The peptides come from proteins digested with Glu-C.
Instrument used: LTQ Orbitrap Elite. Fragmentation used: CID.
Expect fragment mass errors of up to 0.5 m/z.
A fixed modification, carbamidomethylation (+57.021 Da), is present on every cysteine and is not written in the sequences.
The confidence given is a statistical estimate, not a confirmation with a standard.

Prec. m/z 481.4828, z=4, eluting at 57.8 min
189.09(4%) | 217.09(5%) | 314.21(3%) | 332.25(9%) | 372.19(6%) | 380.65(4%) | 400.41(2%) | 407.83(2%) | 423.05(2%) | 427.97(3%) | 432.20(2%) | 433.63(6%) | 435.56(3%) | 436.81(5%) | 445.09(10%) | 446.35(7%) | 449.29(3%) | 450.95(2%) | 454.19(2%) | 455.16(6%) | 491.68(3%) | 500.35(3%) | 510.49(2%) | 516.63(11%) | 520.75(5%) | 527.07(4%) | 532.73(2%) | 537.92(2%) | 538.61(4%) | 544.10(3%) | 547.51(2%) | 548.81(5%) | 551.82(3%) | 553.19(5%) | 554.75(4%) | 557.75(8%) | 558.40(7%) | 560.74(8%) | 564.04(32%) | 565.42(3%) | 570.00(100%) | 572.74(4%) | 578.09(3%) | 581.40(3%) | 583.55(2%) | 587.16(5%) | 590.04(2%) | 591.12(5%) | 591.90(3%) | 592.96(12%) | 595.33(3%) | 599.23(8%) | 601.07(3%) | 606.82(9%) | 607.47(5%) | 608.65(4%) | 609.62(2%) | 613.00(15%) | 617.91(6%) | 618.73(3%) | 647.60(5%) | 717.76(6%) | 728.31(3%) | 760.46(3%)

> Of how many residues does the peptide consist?
It contains 16 residues.

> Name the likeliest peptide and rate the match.
SECIAKCADKFLKHSE
Conf.: 0.99

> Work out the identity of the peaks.
445.09 (y7++), 516.63 (y13+++), 570.00 (y14+++), 592.96 (b15+++), 613.00 (y5 or y15+++)